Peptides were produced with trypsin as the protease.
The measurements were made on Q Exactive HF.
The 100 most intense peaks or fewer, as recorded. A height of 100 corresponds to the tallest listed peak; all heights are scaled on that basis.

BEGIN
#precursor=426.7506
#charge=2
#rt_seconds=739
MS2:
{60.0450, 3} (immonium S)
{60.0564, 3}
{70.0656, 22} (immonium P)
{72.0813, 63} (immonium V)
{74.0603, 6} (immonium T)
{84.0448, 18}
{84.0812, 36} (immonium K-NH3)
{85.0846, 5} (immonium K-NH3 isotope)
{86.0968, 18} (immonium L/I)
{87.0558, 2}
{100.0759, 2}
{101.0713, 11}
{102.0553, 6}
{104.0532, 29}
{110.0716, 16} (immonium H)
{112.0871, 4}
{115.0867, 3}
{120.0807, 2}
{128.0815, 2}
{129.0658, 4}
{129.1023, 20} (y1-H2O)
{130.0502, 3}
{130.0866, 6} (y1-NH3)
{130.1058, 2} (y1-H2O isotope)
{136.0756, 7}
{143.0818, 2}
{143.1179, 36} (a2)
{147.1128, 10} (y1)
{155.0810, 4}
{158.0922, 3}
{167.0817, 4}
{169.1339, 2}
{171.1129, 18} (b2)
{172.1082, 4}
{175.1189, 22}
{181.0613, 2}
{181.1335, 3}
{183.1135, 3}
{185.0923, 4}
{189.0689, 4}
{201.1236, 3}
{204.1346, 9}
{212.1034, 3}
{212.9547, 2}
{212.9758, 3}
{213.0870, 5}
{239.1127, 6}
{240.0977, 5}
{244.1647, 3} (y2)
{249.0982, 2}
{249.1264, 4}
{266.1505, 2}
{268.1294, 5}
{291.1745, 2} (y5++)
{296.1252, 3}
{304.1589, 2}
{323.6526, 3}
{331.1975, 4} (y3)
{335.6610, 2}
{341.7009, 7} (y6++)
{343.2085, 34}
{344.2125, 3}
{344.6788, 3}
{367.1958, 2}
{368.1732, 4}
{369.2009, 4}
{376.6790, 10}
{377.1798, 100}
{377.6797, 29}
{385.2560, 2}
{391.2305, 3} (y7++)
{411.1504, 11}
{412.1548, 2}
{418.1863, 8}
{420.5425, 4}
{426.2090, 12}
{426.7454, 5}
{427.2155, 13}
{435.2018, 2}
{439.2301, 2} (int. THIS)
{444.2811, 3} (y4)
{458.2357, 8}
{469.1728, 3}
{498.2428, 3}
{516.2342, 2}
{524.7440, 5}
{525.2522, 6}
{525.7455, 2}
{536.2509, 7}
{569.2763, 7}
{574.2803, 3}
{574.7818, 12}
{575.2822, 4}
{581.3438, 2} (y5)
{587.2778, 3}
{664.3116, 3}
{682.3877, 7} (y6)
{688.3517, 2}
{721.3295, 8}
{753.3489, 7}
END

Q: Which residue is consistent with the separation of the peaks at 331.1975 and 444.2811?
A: Gap of 113.0836 observed, consistent with residue mass 113.0841 for leucine or isoleucine (L/I).

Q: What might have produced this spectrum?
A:
1. AVTHISPK [99%]
Another precursor seems to contribute: MGQTMER/2 at m/z 426.69, with 175.12 [y1]; 189.07 [b2]; 304.16 [y2]; 435.20 [y3]; 536.25 [y4]; 664.31 [y5]; 721.33 [y6]